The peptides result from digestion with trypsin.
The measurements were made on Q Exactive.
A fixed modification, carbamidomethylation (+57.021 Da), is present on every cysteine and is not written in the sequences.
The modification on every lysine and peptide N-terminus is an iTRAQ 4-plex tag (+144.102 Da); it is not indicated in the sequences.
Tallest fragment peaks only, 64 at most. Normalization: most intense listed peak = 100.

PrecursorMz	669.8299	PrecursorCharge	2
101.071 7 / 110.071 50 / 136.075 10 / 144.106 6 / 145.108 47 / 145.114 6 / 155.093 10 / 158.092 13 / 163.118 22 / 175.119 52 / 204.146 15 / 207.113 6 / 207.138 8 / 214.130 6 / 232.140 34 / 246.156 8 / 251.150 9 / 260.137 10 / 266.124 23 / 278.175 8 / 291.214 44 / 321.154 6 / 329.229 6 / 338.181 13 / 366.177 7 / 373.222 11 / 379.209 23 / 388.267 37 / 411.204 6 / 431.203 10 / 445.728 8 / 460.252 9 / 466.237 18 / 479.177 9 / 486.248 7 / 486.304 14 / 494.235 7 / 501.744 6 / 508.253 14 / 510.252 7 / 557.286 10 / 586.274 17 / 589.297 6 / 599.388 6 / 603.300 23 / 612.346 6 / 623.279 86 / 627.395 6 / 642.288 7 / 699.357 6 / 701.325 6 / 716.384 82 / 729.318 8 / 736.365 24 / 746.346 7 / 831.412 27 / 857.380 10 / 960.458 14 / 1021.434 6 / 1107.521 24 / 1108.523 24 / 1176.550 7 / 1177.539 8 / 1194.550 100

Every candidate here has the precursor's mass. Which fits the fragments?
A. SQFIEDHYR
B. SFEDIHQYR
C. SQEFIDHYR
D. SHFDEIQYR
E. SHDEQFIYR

Best fit: B
The counts of b and y ions that match are 4 for A, 13 for B, 4 for C, 5 for D and 4 for E.

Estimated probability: 99%
Fragment annotation:
mz,ion
101.071,imm Q
110.071,imm H
136.075,imm Y
145.108,whole tag
158.092,y_1-NH3
175.119,y_1
204.146,a_1
232.140,b_1
251.150,int IH
266.124,int HQ
321.154,y_2-NH3
338.181,y_2
366.177,int DIH
379.209,b_2
466.237,y_3
494.235,int DIHQ
508.253,b_3
586.274,y_4-NH3
603.300,y_4
623.279,b_4
699.357,y_5-NH3
716.384,y_5
736.365,b_5
831.412,y_6
960.458,y_7
1107.521,y_8
1108.523,y_8 M+1